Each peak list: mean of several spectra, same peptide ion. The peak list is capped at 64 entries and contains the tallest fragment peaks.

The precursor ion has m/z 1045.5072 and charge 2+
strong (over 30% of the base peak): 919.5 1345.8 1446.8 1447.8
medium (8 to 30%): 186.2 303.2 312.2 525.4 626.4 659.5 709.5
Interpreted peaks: 919.5: y8+ | 1345.8: y12+ | 1446.8: y13+ +T | 303.2: b3+ +SQS | 626.4: b6-H2O+ | 1447.8: y13+ iso1
Potential peptides:
* SQSQNVTVVVENPMTVDDK, 0.60

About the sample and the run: Species sampled: Zea mays. MS2 fragmentation method: HCD. MS2 resolution: low (0.5 m/z tolerance).